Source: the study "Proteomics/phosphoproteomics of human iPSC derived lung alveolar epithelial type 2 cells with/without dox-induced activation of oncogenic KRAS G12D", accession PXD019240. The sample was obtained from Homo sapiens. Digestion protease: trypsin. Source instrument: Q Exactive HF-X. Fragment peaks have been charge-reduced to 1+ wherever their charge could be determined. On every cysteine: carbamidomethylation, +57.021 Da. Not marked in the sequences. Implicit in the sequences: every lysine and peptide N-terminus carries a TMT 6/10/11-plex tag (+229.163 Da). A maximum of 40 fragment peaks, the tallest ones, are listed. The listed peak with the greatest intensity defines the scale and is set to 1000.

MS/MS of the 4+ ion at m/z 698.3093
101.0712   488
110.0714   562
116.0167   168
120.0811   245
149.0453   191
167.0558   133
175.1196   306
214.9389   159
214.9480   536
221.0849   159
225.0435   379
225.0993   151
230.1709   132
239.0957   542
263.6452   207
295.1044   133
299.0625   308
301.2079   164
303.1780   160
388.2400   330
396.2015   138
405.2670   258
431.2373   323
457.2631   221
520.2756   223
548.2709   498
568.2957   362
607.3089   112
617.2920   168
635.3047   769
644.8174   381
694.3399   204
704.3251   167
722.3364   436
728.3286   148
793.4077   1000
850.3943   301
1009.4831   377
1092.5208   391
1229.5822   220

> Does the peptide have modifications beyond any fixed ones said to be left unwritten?
Yes. Modification(s): oxidation on M13.

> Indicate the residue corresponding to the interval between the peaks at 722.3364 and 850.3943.
The residue matching the gap of 128.0579 is glutamine (Q), residue mass 128.0586.

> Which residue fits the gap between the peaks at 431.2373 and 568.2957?
The difference is 137.0584, which corresponds to histidine (H), residue mass 137.0589.

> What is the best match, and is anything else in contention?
{"ASCSSQQEFQDHM[+15.9949]SEPQHQQR": 0.99}

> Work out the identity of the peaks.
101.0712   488 Q immonium
110.0714   562 H immonium
116.0167   168 ?
120.0811   245 F immonium
149.0453   191 ?
167.0558   133 ?
175.1196   306 y1
214.9389   159 ?
214.9480   536 ?
221.0849   159 ?
225.0435   379 ?
225.0993   151 ?
230.1709   132 whole tag
239.0957   542 ?
263.6452   207 ?
295.1044   133 ?
299.0625   308 ?
301.2079   164 b1
303.1780   160 y2
388.2400   330 b2
396.2015   138 ?
405.2670   258 ?
431.2373   323 y3
457.2631   221 ?
520.2756   223 a3
548.2709   498 b3
568.2957   362 y4
607.3089   112 a4
617.2920   168 b4-18
635.3047   769 b4
644.8174   381 ?
694.3399   204 a5
704.3251   167 b5-18
722.3364   436 b5
728.3286   148 ?
793.4077   1000 y6
850.3943   301 b6
1009.4831   377 y8
1092.5208   391 y9-64
1229.5822   220 y10-64

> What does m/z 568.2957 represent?
m/z 568.2957 is y4: the last 4 residues (HQQR), charge 1+.

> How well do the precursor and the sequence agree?
Compared with the calculated m/z (698.3094), the error amounts to -0.1 ppm.

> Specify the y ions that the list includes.
y1, y2, y3, y4, y6 and y8.

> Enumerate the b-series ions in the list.
b1, b2, b3, b4, b5 and b6.